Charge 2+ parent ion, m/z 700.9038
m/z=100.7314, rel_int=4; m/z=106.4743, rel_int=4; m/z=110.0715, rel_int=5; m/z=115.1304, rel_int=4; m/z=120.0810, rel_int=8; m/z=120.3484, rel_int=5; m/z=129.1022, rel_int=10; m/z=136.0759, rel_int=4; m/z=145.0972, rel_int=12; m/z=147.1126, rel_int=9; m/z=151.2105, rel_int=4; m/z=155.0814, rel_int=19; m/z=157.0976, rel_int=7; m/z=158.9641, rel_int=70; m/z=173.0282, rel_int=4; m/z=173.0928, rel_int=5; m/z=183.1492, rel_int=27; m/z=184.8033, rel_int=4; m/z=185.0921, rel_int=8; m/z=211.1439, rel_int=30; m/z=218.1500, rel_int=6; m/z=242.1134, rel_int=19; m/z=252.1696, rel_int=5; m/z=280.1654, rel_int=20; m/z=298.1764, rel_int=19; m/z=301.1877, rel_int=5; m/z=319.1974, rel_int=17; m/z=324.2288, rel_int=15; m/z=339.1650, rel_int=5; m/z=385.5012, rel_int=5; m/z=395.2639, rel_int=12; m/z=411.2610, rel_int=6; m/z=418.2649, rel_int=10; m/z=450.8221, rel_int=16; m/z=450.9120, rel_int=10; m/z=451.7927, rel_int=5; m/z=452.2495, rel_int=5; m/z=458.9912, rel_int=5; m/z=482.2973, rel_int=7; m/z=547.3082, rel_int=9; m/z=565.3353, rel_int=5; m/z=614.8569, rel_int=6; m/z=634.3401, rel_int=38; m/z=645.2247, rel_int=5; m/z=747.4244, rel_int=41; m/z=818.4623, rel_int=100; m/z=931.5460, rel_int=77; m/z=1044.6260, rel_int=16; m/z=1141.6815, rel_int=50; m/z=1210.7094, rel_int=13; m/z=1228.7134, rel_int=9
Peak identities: 147.11: y1, 218.15: y2, 319.20: y3, 418.26: y4, 547.31: y5, 634.34: y6, 747.42: y7, 818.46: y8, 931.55: y9, 1044.63: y10, 1141.68: y11, 1228.71: y12, 614.86: y12^2, 173.09: b2, 129.10: y1-18, 301.19: y3-18, 1210.71: y12-18, 155.08: b2-18, 242.11: b3-18, 339.17: b4-18, 452.25: b5-18, 565.34: b6-18, 145.10: a2, 157.10: int(SP-28), 183.15: int(PL-28), 185.09: int(SP), 211.14: int(PL), 280.17: int(SPL-18), 298.18: int(SPL), 324.23: int(PLL), 395.26: int(PLLA), 411.26: int(SPLL)
Top candidate: ATSPLLALSEVTAK
Assignment confidence: 99%
Modifications: none | Formula: C62H109N15O21 | Backbone bonds with an ion: 12 of 13 | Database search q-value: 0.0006 | Protein match: Uncharacterized protein (NVIE_003100, A0A060HCP5) | Organism: Nitrososphaera viennensis | Neutral mass: 1399.793 Da | Order not fixed by the main ion series: A1-T2

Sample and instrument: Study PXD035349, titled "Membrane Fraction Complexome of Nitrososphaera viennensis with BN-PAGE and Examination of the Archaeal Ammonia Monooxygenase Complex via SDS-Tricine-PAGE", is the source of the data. The specimen is from Nitrososphaera viennensis EN76. Sample conditions: strain: EN76; material: membrane fraction; medium: freshwater medium with ammonium chloride and pyruvate; setting: continuous bioreactor culture; extract: n-dodecyl-beta-D-maltoside solubilised membrane proteins, gel bands. Digestion: trypsin. Spectra were acquired on Q Exactive HF. The peak lists were processed by MaxQuant, which moves fragments of known charge to their 1+ m/z.